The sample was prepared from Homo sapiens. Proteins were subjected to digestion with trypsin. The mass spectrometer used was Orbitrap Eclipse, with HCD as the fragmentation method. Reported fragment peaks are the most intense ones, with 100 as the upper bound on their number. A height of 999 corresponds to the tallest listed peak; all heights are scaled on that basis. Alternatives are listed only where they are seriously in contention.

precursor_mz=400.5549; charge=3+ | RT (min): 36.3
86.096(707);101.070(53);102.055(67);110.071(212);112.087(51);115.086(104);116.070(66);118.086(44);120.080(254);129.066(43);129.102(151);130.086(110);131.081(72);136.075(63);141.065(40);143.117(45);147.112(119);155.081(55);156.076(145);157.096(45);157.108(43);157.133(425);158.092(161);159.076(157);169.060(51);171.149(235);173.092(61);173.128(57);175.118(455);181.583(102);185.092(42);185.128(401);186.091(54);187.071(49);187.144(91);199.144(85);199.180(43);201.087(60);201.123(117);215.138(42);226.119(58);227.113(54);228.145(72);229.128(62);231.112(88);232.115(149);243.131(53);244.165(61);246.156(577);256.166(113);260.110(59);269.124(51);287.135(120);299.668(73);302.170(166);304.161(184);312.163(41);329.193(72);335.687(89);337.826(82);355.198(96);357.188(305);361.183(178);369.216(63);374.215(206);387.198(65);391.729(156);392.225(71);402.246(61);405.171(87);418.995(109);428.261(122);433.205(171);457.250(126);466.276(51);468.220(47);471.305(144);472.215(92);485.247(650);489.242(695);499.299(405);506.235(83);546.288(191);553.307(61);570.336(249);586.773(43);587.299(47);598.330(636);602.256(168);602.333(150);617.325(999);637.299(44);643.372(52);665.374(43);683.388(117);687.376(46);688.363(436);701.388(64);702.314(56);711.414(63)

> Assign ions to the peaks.
175.118: y1 +R; 246.156: y2 +A; 361.183: y3 +D; 489.242: y4 +Q; 228.145: b2 +RA; 357.188: b3 +E; 485.247: b4 +Q; 598.330: b5 +L; 299.668: b5++; 711.414: b6 +L; 157.108: y1-H2O; 158.092: y1-NH3; 229.128: y2-NH3; 472.215: y4-NH3; 468.220: b4-NH3; 329.193: a3; 457.250: a4; 570.336: a5; 86.096: immonium L/I; 101.070: immonium Q; 102.055: immonium E; 112.087: immonium R-NH3

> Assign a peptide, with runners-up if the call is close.
RAEQLLQDAR, 99%

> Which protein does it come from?
Laminin subunit beta-2 (LAMB2, P55268), residues 1582 to 1591.

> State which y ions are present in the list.
y1, y2, y3 and y4.

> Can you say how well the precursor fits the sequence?
The deviation from the calculated m/z of 400.5546 is +0.9 ppm.